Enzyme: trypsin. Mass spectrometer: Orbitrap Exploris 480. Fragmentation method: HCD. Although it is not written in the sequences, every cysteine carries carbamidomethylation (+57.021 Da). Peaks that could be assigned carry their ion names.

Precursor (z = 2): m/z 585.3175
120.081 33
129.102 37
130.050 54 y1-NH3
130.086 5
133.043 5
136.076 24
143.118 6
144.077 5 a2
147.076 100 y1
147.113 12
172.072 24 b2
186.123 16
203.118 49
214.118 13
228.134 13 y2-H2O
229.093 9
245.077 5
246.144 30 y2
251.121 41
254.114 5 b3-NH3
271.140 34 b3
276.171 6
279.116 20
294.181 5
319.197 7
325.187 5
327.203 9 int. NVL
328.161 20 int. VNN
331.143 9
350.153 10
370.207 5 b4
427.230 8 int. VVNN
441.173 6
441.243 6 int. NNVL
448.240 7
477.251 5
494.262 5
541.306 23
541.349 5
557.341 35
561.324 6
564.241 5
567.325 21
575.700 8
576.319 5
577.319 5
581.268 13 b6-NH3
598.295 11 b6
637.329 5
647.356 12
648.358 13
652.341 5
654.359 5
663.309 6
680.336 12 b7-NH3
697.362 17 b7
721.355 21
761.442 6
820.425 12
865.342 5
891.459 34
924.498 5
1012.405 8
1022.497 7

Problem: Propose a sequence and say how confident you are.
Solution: NGVVNNVLNVQ
How sure: near certain
Other contenders: none found